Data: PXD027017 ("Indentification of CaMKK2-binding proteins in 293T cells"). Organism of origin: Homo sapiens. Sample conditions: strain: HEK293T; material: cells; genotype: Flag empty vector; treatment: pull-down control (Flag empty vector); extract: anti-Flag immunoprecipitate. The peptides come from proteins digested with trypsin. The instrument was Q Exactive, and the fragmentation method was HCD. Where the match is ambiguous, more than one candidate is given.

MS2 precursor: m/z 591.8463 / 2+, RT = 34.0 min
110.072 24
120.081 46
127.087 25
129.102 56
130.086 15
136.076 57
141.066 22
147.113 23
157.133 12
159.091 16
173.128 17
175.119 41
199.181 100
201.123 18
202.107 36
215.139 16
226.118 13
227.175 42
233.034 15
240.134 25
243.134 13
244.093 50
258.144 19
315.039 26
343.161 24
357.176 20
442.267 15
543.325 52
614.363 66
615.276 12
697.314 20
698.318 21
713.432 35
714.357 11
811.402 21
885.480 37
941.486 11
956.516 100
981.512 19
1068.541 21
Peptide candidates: {"LIAD[Carbamidomethyl]VAPSAIR": "90%"}
Formula: C52H91N15O16
Theoretical neutral mass: 1181.6768 Da
Species: Homo sapiens
Explained peaks:
110.072 24 none
120.081 46 none
127.087 25 none
129.102 56 none
130.086 15 none
136.076 57 none
141.066 22 none
147.113 23 none
157.133 12 none
159.091 16 none
173.128 17 none
175.119 41 y1
199.181 100 a2
201.123 18 none
202.107 36 none
215.139 16 none
226.118 13 none
227.175 42 b2
233.034 15 none
240.134 25 none
243.134 13 none
244.093 50 none
258.144 19 none
315.039 26 none
343.161 24 internal AD[Carbamidomethyl]V
357.176 20 internal IAD[Carbamidomethyl]
442.267 15 none
543.325 52 y5
614.363 66 y6
615.276 12 none
697.314 20 none
698.318 21 none
713.432 35 y7
714.357 11 none
811.402 21 none
885.480 37 y8
941.486 11 none
956.516 100 y9
981.512 19 none
1068.541 21 none